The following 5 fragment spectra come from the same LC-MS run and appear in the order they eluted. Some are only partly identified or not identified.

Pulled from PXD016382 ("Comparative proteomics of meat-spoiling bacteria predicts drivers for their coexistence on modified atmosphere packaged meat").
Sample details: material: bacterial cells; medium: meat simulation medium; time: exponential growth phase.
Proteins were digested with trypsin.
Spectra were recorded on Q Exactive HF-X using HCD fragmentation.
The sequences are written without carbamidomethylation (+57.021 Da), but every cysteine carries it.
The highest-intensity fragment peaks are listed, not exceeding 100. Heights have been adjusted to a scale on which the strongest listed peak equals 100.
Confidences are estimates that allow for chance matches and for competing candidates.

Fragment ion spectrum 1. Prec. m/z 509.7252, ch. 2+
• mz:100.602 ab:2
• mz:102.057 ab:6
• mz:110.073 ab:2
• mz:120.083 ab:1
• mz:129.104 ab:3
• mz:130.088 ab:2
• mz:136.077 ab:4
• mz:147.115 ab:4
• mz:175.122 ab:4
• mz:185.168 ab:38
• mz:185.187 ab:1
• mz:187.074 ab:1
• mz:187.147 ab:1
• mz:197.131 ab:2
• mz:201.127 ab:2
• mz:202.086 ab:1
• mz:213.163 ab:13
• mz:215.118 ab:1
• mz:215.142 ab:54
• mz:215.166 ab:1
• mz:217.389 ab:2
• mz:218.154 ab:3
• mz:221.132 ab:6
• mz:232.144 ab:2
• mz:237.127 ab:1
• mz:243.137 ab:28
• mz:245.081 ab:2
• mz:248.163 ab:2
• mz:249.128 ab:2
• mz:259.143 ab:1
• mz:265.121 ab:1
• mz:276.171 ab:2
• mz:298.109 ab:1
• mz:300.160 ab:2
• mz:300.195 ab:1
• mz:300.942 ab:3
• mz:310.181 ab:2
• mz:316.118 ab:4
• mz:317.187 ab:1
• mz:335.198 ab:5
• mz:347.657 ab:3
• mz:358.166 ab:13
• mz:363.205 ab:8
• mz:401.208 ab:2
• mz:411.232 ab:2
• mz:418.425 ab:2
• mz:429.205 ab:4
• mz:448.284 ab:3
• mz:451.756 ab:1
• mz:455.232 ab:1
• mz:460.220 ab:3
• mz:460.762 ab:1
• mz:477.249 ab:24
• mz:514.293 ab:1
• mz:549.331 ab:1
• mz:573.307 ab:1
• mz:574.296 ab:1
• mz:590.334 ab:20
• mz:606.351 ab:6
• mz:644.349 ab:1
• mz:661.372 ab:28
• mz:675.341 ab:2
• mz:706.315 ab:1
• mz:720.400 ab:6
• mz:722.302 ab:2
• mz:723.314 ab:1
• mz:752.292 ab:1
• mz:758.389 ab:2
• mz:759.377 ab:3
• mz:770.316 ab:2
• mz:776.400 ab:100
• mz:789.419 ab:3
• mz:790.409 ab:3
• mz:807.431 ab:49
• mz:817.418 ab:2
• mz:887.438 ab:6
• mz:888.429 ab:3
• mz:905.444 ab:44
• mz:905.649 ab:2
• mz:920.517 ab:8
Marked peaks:
147.115 y1 +K
770.316 y6
249.128 b2 +TF
130.088 y1-NH3
752.292 y6-H2O
221.132 a2
120.083 Imm-F
Candidate: TFEESMM(ox)K
Confidence: 35%
Other candidates: TFEESM(ox)MK (confidence 35%)
Measured neutral mass: 1017.436 Da

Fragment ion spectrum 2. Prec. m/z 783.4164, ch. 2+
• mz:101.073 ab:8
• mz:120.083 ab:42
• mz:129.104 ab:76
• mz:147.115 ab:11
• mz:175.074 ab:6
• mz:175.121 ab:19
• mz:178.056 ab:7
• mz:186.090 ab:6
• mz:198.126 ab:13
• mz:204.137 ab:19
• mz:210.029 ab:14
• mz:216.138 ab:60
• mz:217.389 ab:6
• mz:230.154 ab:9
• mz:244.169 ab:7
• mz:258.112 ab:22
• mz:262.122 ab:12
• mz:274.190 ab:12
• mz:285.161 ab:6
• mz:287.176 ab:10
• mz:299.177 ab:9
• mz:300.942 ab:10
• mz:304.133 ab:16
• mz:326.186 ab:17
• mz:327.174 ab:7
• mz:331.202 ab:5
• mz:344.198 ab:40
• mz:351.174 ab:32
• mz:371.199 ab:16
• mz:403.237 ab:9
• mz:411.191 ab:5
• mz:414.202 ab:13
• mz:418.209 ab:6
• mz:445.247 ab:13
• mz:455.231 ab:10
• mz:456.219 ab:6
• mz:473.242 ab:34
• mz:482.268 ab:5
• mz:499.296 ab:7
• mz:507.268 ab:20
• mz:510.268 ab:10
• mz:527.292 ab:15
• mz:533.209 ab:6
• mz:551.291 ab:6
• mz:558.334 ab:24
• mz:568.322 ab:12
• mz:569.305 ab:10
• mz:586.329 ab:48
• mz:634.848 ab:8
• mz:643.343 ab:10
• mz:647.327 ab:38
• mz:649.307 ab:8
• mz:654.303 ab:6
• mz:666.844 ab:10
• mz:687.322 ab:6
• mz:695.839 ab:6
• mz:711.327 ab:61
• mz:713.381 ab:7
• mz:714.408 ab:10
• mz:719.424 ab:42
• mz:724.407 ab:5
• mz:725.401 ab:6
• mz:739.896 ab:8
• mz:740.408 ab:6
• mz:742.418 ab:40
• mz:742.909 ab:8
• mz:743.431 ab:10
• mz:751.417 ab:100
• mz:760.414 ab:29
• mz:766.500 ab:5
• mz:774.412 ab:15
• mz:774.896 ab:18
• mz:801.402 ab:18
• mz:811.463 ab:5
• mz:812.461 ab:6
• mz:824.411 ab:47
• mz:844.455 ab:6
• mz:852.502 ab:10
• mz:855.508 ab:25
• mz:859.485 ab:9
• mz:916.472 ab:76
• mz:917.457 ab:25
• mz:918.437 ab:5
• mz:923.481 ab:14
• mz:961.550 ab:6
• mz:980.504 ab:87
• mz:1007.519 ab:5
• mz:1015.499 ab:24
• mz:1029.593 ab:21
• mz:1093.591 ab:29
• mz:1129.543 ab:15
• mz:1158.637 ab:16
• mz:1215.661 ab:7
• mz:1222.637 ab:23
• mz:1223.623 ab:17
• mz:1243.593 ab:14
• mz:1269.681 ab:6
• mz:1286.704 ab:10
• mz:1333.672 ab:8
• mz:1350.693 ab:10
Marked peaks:
147.115 y1 +K
204.137 y2 +G
351.174 y3 +M(ox)
507.268 y5 +GV
654.303 y6 +M(ox)
711.327 y7 +G
824.411 y8 +I
923.481 y9 +V
980.504 y10 +G
1093.591 y11 +I
1222.637 y12 +E
1350.693 y13 +Q
739.896 y14^2+ +K
216.138 b2 +SK
344.198 b3 +Q
473.242 b4 +E
586.329 b5 +I
643.343 b6 +G
742.418 b7 +V
855.508 b8 +I
1215.661 b12
129.104 y1-H2O
287.176 y3-CH4SO
647.327 y7-CH4SO
760.414 y8-CH4SO
859.485 y9-CH4SO
1029.593 y11-CH4SO
1158.637 y12-CH4SO
1286.704 y13-CH4SO
1333.672 y13-NH3
666.844 y13-H2O^2+
198.126 b2-H2O
326.186 b3-H2O
327.174 b3-NH3
455.231 b4-H2O
456.219 b4-NH3
568.322 b5-H2O
569.305 b5-NH3
724.407 b7-H2O
725.401 b7-NH3
445.247 a4
558.334 a5
751.417 prec-CH4SO^2+
774.412 prec-H2O^2+
774.896 prec-NH3^2+
258.112 QE internal
371.199 QEI internal
499.296 KQEI internal
101.073 Imm-Q
Candidate: SKQEIGVIGM(ox)GVM(ox)GK
Confidence: 99%
Elemental formula: C65H116N18O22S2
Measured neutral mass: 1564.818 Da

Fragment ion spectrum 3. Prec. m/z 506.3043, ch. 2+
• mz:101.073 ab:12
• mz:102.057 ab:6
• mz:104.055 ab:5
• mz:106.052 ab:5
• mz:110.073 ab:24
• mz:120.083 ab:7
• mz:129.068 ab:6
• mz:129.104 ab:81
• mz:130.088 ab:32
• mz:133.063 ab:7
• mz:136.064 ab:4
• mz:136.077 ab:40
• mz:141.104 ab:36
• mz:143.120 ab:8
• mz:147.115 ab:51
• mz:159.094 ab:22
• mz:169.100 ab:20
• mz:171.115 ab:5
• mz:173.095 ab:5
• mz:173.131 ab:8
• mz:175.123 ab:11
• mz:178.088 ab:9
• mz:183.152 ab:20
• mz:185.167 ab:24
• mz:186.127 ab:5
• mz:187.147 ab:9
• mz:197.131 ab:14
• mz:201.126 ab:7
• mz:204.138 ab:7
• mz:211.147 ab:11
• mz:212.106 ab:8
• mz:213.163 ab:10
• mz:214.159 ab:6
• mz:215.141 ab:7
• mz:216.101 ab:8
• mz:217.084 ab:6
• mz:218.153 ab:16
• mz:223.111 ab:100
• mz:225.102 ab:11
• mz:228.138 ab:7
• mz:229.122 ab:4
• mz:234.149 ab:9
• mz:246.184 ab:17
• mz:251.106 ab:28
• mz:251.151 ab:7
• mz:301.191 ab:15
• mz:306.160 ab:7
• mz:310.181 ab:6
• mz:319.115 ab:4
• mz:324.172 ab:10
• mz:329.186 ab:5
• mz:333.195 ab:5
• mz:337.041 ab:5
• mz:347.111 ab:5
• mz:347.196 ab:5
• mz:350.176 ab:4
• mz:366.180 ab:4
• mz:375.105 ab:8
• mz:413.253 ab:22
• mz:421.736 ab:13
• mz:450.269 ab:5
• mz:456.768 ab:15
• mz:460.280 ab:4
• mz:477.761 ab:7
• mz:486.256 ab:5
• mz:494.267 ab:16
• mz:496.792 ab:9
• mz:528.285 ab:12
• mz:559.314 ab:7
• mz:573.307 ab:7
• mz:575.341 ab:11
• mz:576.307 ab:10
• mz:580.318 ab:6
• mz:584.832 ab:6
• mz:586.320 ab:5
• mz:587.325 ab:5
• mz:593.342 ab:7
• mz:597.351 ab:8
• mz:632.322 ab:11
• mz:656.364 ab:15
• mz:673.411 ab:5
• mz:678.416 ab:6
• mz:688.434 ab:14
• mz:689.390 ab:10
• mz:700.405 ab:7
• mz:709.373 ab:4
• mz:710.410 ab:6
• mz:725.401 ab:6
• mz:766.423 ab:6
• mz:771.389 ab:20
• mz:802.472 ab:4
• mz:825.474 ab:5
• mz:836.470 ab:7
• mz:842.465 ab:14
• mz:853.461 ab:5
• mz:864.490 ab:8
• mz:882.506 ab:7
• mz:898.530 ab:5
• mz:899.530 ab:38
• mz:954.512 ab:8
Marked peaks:
147.115 y1 +K
246.184 y2 +V
688.434 y6
413.253 y7^2+ +H
456.768 y8^2+ +S
324.172 b3 +VSH
766.423 b7
129.104 y1-H2O
130.088 y1-NH3
169.100 b2-H2O
306.160 b3-H2O
102.057 Imm-E
110.073 Imm-H
Candidate: VSHLSLEVK
Confidence: 99%
Elemental formula: C45H78N12O14
Measured neutral mass: 1010.594 Da
Likely co-fragmented peptide: SYVLTTQQHLEAK, 3+, precursor 506.61. Ions: y2 218.153, b2 251.106, y3 347.196, b3 350.176, y4 460.280, y6 725.401, y7 853.461, y8 954.512

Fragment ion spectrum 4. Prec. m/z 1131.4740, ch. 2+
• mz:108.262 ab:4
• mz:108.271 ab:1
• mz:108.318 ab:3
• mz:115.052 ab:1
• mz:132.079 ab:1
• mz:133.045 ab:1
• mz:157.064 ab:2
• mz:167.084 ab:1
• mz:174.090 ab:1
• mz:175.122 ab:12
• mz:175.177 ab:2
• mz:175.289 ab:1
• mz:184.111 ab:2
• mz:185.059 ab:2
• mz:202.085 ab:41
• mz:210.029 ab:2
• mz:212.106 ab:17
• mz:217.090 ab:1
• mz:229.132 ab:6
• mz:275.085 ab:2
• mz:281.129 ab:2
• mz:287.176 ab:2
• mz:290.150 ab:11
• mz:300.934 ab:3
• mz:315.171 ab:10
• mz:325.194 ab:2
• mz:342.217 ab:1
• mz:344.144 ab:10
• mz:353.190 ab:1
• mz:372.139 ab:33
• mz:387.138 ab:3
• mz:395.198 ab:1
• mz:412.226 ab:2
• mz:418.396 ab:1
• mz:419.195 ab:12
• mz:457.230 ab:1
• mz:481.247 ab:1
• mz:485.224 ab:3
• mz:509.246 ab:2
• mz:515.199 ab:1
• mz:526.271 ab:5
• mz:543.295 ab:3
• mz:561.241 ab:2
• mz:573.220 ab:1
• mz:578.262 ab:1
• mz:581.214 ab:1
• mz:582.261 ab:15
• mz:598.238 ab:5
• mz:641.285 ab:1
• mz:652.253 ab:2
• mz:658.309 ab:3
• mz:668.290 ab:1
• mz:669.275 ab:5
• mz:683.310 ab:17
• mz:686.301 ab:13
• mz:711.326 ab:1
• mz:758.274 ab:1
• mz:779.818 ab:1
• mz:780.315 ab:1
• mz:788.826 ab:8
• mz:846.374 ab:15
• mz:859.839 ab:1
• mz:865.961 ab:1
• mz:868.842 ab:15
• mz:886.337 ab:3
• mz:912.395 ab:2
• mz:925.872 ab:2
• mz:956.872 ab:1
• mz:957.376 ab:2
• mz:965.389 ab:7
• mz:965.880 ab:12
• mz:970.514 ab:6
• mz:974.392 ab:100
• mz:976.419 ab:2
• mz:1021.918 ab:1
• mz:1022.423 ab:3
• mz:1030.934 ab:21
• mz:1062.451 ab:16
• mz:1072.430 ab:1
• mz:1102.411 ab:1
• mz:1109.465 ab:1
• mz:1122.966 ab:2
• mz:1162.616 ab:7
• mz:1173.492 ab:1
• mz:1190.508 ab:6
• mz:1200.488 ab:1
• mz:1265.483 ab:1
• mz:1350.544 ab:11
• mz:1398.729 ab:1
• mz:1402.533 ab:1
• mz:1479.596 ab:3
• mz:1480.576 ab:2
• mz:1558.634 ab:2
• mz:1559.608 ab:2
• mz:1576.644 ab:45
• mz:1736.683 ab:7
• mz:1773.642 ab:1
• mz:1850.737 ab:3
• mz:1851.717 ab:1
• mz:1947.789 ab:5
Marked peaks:
175.122 y1 +R
290.150 y2 +D
419.195 y3 +E
582.261 y4 +Y
683.310 y5 +T
846.374 y6 +Y
1062.451 y8 +SE
1190.508 y9 +Q
1350.544 y10 +C
1479.596 y11 +E
1576.644 y12 +P
788.826 y12^2+
1736.683 y13 +C
868.842 y13^2+
1850.737 y14 +N
925.872 y14^2+
1947.789 y15 +P
974.392 y15^2+
1030.934 y16^2+ +L
202.085 b2 +SN
315.171 b3 +L
412.226 b4 +P
526.271 b5 +N
686.301 b6 +C
912.395 b8 +PE
1072.430 b9 +C
1200.488 b10 +Q
1173.492 y9-NH3
1558.634 y12-H2O
1559.608 y12-NH3
779.818 y12-H2O^2+
780.315 y12-NH3^2+
859.839 y13-H2O^2+
965.389 y15-H2O^2+
965.880 y15-NH3^2+
1022.423 y16-NH3^2+
185.059 b2-NH3
395.198 b4-NH3
509.246 b5-NH3
668.290 b6-H2O
669.275 b6-NH3
174.090 a2
287.176 a3
658.309 a6
1122.966 prec-NH3^2+
184.111 PN-CO internal
212.106 PN internal
275.085 NC internal
325.194 NLP internal
372.139 PNC internal
387.138 CPE internal
485.224 LPNC internal
515.199 PECQ internal
598.238 PNCPE internal
758.274 PNCPEC internal
133.045 Imm-C(cam)
Candidate: SNLPNCPECQSEYTYEDR
Confidence: 99%
Elemental formula: C92H136N26O37S2
Measured neutral mass: 2260.933 Da

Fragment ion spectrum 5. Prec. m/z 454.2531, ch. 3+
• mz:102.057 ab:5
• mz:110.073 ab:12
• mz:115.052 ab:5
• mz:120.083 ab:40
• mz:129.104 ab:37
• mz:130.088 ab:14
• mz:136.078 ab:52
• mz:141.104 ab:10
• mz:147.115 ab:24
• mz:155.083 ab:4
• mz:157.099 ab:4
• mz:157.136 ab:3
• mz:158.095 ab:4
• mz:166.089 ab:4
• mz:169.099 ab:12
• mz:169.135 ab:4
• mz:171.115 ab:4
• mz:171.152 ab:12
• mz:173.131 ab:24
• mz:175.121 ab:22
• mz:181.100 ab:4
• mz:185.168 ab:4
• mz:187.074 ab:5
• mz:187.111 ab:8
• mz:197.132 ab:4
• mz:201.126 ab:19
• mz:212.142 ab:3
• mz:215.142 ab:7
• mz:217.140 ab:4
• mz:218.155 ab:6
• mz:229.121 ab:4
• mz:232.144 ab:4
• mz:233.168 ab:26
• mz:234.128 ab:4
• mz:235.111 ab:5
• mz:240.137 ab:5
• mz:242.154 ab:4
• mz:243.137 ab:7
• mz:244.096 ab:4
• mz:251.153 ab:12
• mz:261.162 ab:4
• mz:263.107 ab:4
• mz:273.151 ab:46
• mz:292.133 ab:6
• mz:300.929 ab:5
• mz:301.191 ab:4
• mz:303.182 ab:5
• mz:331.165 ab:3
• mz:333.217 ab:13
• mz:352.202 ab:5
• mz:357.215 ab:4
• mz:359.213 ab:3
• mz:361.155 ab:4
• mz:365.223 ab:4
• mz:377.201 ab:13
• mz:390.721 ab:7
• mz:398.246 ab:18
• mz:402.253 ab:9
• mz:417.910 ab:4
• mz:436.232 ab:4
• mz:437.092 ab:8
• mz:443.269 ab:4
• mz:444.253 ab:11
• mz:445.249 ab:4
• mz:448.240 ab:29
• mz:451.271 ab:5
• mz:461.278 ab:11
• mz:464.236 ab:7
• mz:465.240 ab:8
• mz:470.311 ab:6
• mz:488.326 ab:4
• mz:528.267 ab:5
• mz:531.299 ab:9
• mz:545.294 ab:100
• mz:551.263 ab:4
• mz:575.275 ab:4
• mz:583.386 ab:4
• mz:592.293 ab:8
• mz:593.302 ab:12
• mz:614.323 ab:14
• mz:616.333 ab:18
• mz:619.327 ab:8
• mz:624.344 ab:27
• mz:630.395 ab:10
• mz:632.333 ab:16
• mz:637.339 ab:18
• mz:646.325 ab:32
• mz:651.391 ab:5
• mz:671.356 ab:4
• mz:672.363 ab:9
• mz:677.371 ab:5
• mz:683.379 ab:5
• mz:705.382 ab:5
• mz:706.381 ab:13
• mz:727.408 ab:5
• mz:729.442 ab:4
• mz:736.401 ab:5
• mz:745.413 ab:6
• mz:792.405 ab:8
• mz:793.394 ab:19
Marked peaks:
175.121 y1 +R
377.201 y3 +MA
448.240 y4 +A
616.333 y6 +AP
331.165 b3 +SKD
166.089 b3^2+
444.253 b4 +I
545.294 b5 +T
273.151 b5^2+
632.333 b6 +S
745.413 b7 +I
158.095 y1-NH3
528.267 b5-NH3
614.323 b6-H2O
727.408 b7-H2O
240.137 APA internal
357.215 KDI internal
Candidate: SKDITSIAPAMAR
Confidence: 99%
Elemental formula: C57H101N17O19S
Measured neutral mass: 1359.737 Da